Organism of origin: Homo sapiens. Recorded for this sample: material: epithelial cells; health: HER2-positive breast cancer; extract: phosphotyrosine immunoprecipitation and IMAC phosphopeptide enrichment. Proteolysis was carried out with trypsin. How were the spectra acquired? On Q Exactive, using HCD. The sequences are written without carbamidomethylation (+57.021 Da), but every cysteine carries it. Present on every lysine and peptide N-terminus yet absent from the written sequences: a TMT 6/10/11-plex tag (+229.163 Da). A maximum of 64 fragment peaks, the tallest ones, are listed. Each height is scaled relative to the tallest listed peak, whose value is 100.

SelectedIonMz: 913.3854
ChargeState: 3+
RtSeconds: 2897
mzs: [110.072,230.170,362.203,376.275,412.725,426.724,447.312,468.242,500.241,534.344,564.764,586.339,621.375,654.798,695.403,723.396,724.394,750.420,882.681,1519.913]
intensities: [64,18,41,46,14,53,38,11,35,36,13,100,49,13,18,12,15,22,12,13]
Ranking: {"GLGEHEM(ox)EEDEEDY(ph)ESSAK": "99%"}
PTMs: oxidation on M7 and phosphorylation on Y14 | Formula: C104[13C]8H171N24[15N]2O49PS | Calculated monoisotopic mass: 2737.1356 Da | Precursor mass error: -0.4 ppm | Explained intensity: 87% | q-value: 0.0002 | Taxon: Homo sapiens | Order not fixed by the main ion series: G1-E4, E9-Y14
Fragment ions: 110.072 is immonium H, 230.170 is intact tag, 362.203 is b_5^2, 376.275 is y_1, 426.724 is b_6^2, 447.312 is y_2, 500.241 is b_7^2, 534.344 is y_3, 564.764 is b_8^2, 586.339 is b_4, 621.375 is y_4, 695.403 is a_5, 723.396 is b_5, 750.420 is y_5